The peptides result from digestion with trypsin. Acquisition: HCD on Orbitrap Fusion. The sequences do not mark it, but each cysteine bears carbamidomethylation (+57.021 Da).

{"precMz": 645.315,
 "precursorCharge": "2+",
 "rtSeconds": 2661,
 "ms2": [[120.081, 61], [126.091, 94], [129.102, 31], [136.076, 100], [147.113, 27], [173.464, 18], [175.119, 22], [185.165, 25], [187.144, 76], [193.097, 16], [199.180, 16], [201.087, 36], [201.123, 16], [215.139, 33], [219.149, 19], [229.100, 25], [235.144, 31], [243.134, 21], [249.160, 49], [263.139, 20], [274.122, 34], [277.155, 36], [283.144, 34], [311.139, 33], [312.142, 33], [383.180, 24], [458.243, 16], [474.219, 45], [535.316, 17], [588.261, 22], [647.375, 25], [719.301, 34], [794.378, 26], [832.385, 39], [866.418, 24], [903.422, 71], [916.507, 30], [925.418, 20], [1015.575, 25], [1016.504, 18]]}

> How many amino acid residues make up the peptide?
Residues: 12.

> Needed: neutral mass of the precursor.
Evaluating 2 × (m/z − 1.00728) gives 1288.615 Da.

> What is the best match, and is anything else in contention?
AAMLAIMNPDDK
Posterior probability: 0.99

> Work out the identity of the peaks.
129.102  y1-H2O
147.113  y1
274.122  b3
458.243  b5
474.219  y4
588.261  y5
719.301  y6
832.385  y7
903.422  y8
1016.504  y9

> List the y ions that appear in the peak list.
y1, y4, y5, y6, y7, y8 and y9.

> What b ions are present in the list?
b3 and b5.